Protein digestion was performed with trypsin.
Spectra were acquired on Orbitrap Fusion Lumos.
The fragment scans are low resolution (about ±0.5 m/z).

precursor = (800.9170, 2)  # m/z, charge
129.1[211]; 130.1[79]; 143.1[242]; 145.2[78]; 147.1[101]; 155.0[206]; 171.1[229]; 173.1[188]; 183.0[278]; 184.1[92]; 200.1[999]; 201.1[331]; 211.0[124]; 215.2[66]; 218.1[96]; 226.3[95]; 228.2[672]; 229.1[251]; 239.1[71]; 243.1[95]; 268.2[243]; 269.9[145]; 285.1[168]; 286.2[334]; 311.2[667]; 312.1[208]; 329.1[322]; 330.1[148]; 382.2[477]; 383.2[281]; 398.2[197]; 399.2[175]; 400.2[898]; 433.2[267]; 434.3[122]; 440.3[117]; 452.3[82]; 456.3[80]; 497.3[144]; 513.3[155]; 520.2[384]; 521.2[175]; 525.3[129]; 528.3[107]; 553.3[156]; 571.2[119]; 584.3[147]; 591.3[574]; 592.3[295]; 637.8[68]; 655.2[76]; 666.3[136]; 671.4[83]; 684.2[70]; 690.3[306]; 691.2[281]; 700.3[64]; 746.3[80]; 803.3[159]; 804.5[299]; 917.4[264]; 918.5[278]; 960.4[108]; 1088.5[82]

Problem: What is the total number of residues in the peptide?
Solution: Residues: 15.

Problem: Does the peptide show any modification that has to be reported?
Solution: Yes (carbamidomethylation on C7).

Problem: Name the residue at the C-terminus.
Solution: Lysine, K.

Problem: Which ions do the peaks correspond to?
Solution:
| m/z | ion |
|---|---|
| 129.1 | y1-H2O |
| 143.1 | a2 |
| 147.1 | y1 |
| 171.1 | b2 |
| 228.2 | y2-H2O |
| 268.2 | b3-H2O |
| 285.1 | y3-H2O |
| 286.2 | b3 |
| 382.2 | y4-H2O |
| 400.2 | y4 |
| 513.3 | y5 |
| 528.3 | b5 |
| 584.3 | y6 |
| 671.4 | y7 |
| 960.4 | y9 |
| 1088.5 | b10 |

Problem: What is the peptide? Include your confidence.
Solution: GIDLEIC[Carbamidomethyl]ESALPGVK - 99%

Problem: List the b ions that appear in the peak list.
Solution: b2, b3, b5 and b10.

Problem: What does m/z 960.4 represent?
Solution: At m/z 960.4 the ion is y9, which denotes the last 9 residues (CESALPGVK), charge 1+.

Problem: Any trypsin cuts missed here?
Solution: No missed cleavages.

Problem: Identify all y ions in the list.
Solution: y1, y4, y5, y6, y7 and y9.